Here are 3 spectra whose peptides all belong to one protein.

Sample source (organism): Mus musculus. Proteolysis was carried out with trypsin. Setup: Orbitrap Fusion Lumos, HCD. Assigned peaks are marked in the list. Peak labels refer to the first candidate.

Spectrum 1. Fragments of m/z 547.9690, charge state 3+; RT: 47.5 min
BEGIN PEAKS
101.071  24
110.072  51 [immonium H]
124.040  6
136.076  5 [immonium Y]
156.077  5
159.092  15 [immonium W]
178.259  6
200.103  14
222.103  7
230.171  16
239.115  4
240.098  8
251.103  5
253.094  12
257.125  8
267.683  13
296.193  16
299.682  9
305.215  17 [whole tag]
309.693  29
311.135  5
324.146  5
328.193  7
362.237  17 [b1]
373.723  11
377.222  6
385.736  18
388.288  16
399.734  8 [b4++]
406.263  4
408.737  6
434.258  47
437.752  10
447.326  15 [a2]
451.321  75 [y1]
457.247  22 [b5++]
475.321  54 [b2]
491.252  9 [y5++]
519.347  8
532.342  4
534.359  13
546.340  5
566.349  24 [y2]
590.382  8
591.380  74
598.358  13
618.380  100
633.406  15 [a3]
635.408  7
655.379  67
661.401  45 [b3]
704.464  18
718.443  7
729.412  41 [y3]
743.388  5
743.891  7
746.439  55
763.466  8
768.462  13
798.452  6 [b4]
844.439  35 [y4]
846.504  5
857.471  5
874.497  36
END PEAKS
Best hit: (+304.21)-GIWHN(+0.98)YDK(+304.21)
P(correct): 99%

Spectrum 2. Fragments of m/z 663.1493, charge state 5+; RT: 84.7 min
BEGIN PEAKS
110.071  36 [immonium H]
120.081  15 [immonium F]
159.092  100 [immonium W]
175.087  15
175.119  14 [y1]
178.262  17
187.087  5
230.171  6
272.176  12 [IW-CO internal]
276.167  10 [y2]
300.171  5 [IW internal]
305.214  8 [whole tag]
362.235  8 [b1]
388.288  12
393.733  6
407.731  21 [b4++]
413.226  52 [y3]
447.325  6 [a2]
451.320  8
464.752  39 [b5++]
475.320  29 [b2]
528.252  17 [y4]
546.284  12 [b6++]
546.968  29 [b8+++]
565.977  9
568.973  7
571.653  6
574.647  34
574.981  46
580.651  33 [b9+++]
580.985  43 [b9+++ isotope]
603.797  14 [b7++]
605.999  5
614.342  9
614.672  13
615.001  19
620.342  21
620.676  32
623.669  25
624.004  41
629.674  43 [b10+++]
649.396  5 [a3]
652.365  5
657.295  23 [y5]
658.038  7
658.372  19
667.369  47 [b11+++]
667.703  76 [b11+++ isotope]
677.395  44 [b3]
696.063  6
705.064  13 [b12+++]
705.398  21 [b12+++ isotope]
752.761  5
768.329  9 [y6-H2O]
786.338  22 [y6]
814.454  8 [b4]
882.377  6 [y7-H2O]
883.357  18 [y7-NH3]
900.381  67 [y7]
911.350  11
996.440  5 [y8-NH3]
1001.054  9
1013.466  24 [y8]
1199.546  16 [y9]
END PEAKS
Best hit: (+304.21)-GIW(+15.99)HNYDK(+304.21)TFLIWINEEDHTR
P(correct): 90%

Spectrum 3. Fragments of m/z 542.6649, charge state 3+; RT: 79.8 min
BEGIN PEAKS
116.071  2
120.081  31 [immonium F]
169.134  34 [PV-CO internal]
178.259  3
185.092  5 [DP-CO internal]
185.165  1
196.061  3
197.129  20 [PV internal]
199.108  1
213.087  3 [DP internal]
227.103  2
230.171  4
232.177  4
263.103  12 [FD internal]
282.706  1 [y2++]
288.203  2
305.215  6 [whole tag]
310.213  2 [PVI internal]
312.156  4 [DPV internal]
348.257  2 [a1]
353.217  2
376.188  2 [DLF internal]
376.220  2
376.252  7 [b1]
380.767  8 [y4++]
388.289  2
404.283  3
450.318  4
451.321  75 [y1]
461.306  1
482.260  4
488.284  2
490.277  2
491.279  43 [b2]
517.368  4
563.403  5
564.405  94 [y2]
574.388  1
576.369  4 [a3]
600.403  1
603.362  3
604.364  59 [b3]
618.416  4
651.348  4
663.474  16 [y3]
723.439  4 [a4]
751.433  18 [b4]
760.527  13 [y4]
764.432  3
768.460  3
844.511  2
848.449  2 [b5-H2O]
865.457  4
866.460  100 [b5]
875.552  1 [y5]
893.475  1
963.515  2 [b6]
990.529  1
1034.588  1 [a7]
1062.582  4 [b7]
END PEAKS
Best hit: (+304.21)-ADLFDPVIK(+304.21)
P(correct): 99%

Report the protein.
Creatine kinase S-type, mitochondrial (Ckmt2, Q6P8J7).

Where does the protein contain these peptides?
ADLFDPVIK (120-128), GIWHNYDK (250-257), GIWHNYDKTFLIWINEEDHTR (250-270).

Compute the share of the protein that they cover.
30 out of 419 residues (7%).